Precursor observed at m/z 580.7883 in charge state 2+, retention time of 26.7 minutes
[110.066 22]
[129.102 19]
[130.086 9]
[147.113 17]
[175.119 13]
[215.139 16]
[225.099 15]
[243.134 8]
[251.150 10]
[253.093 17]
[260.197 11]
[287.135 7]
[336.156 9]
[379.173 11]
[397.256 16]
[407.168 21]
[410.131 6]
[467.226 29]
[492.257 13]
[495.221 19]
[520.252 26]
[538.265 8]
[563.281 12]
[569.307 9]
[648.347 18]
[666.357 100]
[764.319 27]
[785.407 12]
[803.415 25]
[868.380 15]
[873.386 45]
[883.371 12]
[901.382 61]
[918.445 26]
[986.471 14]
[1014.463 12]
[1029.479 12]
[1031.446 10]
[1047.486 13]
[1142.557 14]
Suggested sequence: LEDHPGDHLK
Confidence: near certain, 99%
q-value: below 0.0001
What each peak is: y6 = 666.357 | b8 = 901.382 | a8 = 873.386 | a4 = 467.226 | b7 = 764.319 | y8 = 918.445 | internal-PGDHL = 520.252 | y7 = 803.415 | internal-DHPG = 407.168 | b4 = 495.221 | y1-H2O = 129.102 | y6-H2O = 648.347 | y1 = 147.113 | internal-DH = 253.093 | y3 = 397.256 | a2 = 215.139 | internal-DH-CO = 225.099 | a9 = 986.471 | y9 = 1047.486 | b8-H2O = 883.371 | y9-H2O = 1029.479 | y7-H2O = 785.407 | b9 = 1014.463 | y2 = 260.197 | internal-HL = 251.150 | y1-NH3 = 130.086 | y5 = 569.307 | b2 = 243.134

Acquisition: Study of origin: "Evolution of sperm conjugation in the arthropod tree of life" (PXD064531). Experimental condition: organism: Cuerna striata; material: spermatostyles (pooled from several males); extract: SDS-PAGE gel slice, in-gel tryptic digest; fraction: gel slice 3. Digestion: trypsin. Instrument of acquisition: Orbitrap Fusion Lumos.